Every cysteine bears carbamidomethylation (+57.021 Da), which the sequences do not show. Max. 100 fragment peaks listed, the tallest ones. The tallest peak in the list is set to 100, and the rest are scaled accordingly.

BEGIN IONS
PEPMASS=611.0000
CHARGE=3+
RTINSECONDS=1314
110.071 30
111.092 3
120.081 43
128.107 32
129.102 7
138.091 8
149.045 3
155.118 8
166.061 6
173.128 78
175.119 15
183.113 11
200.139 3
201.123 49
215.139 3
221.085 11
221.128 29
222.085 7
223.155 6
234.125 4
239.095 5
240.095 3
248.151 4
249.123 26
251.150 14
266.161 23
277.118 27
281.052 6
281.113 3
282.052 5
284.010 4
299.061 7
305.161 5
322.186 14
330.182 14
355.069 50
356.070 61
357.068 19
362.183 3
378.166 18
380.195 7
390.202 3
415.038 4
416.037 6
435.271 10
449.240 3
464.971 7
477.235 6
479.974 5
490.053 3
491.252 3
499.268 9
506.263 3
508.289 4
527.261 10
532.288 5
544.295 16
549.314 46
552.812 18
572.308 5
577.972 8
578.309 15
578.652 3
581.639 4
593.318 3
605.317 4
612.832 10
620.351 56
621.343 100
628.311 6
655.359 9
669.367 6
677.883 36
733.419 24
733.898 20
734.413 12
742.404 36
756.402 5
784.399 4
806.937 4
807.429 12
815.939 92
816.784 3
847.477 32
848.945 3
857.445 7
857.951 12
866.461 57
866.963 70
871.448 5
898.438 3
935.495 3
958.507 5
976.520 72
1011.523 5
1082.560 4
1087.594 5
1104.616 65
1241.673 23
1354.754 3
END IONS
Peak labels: 175.119 y1; 322.186 y2; 435.271 y3; 549.314 y4; 620.351 y5; 847.477 y7; 976.520 y8; 1104.616 y9; 552.812 y9++; 1241.673 y10; 621.343 y10++; 1354.754 y11; 677.883 y11++; 742.404 y12++; 815.939 y13++; 866.461 y14++; 201.123 b2; 477.235 b4; 305.161 y2-NH3; 532.288 y4-NH3; 958.507 y8-H2O; 1087.594 y9-NH3; 544.295 y9-NH3++; 612.832 y10-NH3++; 669.367 y11-NH3++; 733.898 y12-NH3++; 806.937 y13-H2O++; 807.429 y13-NH3++; 857.951 y14-NH3++; 183.113 b2-H2O; 330.182 b3-H2O; 572.308 b5-H2O; 173.128 a2; 449.240 a4; 221.128 internal TF-CO; 223.155 internal IH-CO; 249.123 internal TF; 251.150 internal IH; 266.161 internal HK; 277.118 internal FE; 362.183 internal EIH-H2O; 378.166 internal TFE; 380.195 internal EIH; 390.202 internal FEI; 491.252 internal TFEI; 508.289 internal EIHK; 527.261 internal FEIH; 110.071 imm(H); 120.081 imm(F); 866.963 y14++ isotope
Leading candidate: VTFEIHKENLANIFR
Match confidence: 99%
Modifications: none
Cleavages seen: 13 of 14
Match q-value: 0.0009
Taxon: Mus musculus
Neutral mass: 1829.978 Da

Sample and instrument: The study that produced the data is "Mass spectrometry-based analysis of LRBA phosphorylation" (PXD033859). Sample: Mus musculus. Protein digestion was performed with trypsin. Tandem mass spectra were obtained on Orbitrap Fusion Lumos.